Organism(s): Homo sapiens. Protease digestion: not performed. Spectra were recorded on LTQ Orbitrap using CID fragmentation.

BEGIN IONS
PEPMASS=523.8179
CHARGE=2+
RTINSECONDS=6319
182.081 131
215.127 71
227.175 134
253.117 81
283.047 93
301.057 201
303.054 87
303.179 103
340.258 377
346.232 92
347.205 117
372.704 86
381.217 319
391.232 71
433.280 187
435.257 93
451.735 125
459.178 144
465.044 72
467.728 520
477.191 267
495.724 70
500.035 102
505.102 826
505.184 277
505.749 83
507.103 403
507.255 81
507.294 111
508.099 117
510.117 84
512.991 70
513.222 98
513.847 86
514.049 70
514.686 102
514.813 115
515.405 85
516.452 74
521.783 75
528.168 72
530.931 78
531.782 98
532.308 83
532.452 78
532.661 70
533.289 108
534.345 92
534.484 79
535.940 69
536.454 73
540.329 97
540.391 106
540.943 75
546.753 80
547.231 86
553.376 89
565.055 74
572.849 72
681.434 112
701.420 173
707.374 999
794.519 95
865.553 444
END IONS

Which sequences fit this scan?
1. IIIPPFLAY (prob. 0.99)

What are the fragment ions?
182.081,y1
227.175,b2
253.117,y2
340.258,b3
514.813,precursor-18^2+
681.434,b6
707.374,y6
794.519,b7
865.553,b8

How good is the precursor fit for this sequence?
Theoretical m/z 523.8179; mass error 0.0 ppm.

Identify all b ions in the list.
b2, b3, b6, b7 and b8.

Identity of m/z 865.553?
You are looking at b8 at m/z 865.553, which corresponds to the first 8 residues (IIIPPFLA), charge 1+.